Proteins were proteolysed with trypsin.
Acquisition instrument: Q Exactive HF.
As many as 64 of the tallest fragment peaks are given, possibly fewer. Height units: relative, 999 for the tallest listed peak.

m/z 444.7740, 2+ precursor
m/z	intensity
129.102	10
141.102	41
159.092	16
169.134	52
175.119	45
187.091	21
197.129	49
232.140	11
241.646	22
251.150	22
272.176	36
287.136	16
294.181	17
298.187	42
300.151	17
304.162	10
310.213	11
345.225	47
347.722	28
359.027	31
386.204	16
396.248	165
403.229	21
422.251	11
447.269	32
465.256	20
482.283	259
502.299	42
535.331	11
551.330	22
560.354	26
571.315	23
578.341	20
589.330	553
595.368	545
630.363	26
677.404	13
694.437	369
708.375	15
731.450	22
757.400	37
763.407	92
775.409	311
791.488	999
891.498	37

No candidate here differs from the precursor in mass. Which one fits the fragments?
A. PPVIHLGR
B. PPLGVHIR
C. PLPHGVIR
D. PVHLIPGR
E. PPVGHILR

A - PPVIHLGR.

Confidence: near certain, 99%
Peak assignments: 175.119 y1, 232.140 y2, 345.225 y3, 482.283 y4, 241.646 y4(2+), 595.368 y5, 298.187 y5(2+), 694.437 y6, 347.722 y6(2+), 791.488 y7, 396.248 y7(2+), 294.181 b3, 465.256 y4-NH3, 578.341 y5-NH3, 677.404 y6-NH3, 169.134 int(PV-CO), 197.129 int(PV), 251.150 int(IH), 310.213 int(PVI), 447.269 int(PVIH), 560.354 int(PVIHL)